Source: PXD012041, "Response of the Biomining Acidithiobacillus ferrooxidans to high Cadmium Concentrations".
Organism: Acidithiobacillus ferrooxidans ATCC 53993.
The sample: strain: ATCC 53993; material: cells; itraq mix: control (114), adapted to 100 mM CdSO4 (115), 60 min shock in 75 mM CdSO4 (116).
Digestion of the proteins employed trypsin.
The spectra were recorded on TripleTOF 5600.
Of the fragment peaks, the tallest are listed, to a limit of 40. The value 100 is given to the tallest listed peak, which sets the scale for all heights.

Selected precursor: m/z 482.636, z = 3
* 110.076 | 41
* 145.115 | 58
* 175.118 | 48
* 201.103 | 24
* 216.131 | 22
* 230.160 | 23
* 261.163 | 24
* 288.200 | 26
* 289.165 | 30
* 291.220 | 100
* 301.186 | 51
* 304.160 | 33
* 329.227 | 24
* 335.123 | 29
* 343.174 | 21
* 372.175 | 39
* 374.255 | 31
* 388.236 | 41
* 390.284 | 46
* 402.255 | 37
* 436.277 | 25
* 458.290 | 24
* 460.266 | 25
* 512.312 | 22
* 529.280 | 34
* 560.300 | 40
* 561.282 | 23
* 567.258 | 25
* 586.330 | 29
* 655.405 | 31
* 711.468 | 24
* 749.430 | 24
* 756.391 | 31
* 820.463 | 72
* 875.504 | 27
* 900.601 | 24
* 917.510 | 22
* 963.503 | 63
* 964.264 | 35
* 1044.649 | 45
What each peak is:
a_2 261.163
b_2 289.165
y_1 291.220
a_3 374.255
y_2 390.284
b_3 402.255
y_7 1044.649
Putative peptide: [iTRAQ4plex]-GSIPGLK[iTRAQ4plex]DVK[iTRAQ4plex]
ID confidence: 90%
Mods: an iTRAQ 4-plex tag on the N-terminus, an iTRAQ 4-plex tag on K7 and an iTRAQ 4-plex tag on K10; Calculated monoisotopic mass: 1444.8979 Da; Explained intensity: 23%; Backbone bonds with an ion: 4 of 9; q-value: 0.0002; Residues the ladder does not order: G1-S2, P4-D8